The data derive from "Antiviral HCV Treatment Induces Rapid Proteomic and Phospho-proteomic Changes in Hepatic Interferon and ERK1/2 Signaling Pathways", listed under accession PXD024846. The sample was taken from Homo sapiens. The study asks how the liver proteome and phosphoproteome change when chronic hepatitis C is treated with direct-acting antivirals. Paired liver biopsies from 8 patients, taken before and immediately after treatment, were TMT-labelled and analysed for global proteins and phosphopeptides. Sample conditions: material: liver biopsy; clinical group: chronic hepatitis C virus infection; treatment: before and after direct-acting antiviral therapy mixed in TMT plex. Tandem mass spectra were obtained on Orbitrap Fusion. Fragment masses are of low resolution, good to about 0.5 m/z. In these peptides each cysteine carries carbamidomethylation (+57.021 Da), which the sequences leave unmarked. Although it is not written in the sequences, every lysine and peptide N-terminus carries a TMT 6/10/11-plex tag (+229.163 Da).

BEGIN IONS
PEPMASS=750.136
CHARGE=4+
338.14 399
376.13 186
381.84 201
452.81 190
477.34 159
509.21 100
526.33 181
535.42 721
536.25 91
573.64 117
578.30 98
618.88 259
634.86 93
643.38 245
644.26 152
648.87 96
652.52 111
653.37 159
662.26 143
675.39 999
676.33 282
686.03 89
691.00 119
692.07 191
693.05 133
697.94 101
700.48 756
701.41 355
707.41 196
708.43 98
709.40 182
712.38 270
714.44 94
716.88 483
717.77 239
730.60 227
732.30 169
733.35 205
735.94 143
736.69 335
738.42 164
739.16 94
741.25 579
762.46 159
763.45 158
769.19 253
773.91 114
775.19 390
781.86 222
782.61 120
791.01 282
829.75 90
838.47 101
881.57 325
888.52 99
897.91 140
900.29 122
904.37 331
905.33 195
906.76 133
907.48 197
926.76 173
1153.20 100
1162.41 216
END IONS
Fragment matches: 376.13 = y1 +K, 477.34 = y2 +T, 578.30 = y3 +T, 675.39 = y4 +P, 338.14 = y4++, 762.46 = y5 +S, 381.84 = y5++, 535.42 = y8++ +PPL, 791.01 = y12++, 897.91 = y14++ +TI, 926.76 = y15++ +G, 904.37 = b6, 709.40 = b11++, 773.91 = b12++ +E, 881.57 = b14++ +QS, 1162.41 = b19++, 707.41 = b5-H3PO4, 700.48 = b11-H2O++, 676.33 = y4 M+1, 708.43 = b5-H3PO4 M+1, 905.33 = b6 M+1
Best match: TPS(+79.97)PLVLEGTIEQSS(+79.97)PPLSPTTK
Confidence: favoured
Also possible: T(+79.97)PSPLVLEGTIEQSS(+79.97)PPLSPTTK [outside chance]
The site of the modification is ambiguous.
Source protein: Lymphocyte-specific protein 1 (LSP1, P33241)
Position in protein: 175-197
Taxon: Homo sapiens
Neutral mass: 2996.515 Da